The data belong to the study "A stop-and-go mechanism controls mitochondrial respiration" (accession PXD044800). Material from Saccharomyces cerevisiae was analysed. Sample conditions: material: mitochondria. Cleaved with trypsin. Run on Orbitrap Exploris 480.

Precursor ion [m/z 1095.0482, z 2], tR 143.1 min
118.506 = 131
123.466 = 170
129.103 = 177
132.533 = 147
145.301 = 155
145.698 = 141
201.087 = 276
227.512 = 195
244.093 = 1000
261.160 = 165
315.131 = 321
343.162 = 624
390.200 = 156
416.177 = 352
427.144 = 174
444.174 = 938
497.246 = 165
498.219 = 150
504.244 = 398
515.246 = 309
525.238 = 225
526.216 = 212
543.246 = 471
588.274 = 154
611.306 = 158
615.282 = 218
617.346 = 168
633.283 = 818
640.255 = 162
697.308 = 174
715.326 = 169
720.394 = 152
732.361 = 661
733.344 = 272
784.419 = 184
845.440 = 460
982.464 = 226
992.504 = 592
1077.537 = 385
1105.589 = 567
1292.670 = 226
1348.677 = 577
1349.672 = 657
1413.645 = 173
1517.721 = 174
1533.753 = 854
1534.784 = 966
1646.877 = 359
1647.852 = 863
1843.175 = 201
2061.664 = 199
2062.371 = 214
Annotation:
390.200  y3
504.244  y4
633.283  y5
732.361  y6
845.440  y7
992.504  y8
1105.589  y9
1348.677  y11
1533.753  y13
1646.877  y14
201.087  b2
315.131  b3
444.174  b4
543.246  b5
129.103  y1-H2O
615.282  y5-H2O
715.326  y6-NH3
427.144  b4-NH3
525.238  b5-H2O
526.216  b5-NH3
416.177  a4
515.246  a5
244.093  EN internal
261.160  LF internal
343.162  NEV internal
1349.672  y11 13C
First choice: AENEVLGQGWLFLVENNEK
Match probability: 0.99
PTMs: none | Formula: C98H149N25O32 | Calculated monoisotopic mass: 2188.0800 Da | Explained intensity: 65% | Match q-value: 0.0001 | Protein: Small ribosomal subunit protein mS42 (RSM26, P47141) | Taxon: Saccharomyces cerevisiae | Measured neutral mass: 2188.082 Da